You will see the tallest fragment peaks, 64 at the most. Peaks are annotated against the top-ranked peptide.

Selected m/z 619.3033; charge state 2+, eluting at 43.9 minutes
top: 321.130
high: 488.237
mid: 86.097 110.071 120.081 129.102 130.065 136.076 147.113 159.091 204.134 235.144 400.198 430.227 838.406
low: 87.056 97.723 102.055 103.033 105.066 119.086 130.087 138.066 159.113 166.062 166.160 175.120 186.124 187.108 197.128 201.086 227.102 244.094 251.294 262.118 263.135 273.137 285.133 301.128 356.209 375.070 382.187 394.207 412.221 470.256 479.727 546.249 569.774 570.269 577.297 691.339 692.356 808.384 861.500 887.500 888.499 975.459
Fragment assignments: 147.113 = y1 +K, 204.134 = y2 +G, 430.227 = y4 +PE, 577.297 = y5 +F, 691.339 = y6 +N, 838.406 = y7 +F, 975.459 = y8 +H, 488.237 = y8(2+), 569.774 = y9(2+) +Y, 263.135 = b2 +VY, 400.198 = b3 +H, 808.384 = b6 +FNF, 546.249 = b9(2+) +PEG, 129.102 = y1-H2O, 130.087 = y1-NH3, 186.124 = y2-H2O, 187.108 = y2-NH3, 412.221 = y4-H2O, 479.727 = y8-NH3(2+), 382.187 = b3-H2O, 235.144 = a2, 227.102 = int PE, 262.118 = int FN, 285.133 = int HF, 301.128 = int YH, 87.056 = imm. N, 102.055 = imm. E, 110.071 = imm. H, 120.081 = imm. F, 136.076 = imm. Y
Proposed peptide: VYHFNFPEGK
Match confidence: 99%
Runners-up: none
Mass error: -0.6 ppm; Bond coverage: 8 of 9; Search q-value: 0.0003; Protein's organism: Mus musculus

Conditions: Sampled organism(s): Mus musculus. Experimental condition: material: cerebrospinal fluid; extract: ENRICH-iST bead enrichment. The proteins underwent trypsin digestion. Data acquired on Q Exactive.